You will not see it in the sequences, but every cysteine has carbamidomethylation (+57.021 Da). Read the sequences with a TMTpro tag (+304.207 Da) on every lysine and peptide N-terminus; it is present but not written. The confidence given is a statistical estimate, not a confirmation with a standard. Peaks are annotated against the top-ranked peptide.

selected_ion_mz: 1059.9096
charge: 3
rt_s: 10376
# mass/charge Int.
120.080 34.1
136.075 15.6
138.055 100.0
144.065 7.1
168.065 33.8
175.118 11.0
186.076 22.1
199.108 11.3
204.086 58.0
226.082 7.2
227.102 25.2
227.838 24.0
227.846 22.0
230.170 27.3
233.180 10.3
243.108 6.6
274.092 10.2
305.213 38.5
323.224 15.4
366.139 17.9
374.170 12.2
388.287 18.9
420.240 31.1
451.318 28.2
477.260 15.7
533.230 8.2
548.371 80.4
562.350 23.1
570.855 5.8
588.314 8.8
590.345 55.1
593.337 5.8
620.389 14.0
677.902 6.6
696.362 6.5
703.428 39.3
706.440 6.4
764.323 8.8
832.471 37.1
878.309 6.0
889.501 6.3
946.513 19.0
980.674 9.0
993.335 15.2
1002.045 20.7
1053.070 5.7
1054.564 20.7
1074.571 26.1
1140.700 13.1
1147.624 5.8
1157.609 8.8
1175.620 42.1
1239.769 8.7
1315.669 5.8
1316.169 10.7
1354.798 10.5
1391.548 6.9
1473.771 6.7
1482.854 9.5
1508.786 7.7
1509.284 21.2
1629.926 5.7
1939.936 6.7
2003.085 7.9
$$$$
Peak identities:
y1 451.318
y2 548.371
y3 980.674
y4 1140.700
y4++ 570.855
y5 1239.769
y5++ 620.389
y6 1354.798
y6++ 677.902
y7 1482.854
y8 1629.926
y11 2003.085
y11++ 1002.045
b1 420.240
b2 477.260
b3 590.345
b4 703.428
b5 832.471
b6 946.513
b7 1074.571
b8 1175.620
b17++ 1315.669
b8-H2O 1157.609
a3 562.350
a8 1147.624
TP internal 199.108
PE internal 227.102
NQ internal 243.108
PEF internal 374.170
CK internal 593.337
PEFFQD internal 764.323
immonium F 120.080
whole tag 305.213
b17++ iso1 1316.169
Best hit: DGLLENQTPEFFQDVCKPK
Reliability: 99%
PTMs: only the fixed ones
Share of listed intensity explained: 56%
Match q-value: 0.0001
From protein: Fatty acid synthase (FASN, P49327)
Protein positions: 1977-1995

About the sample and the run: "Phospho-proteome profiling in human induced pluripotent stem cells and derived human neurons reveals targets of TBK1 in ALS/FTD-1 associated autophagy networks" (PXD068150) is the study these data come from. Species sampled: Homo sapiens. Conditions of this sample: method: TMTpro 18-plex, Orbitrap HCD MS2. Proteolytic enzyme: trypsin. Peptide fragmentation: HCD.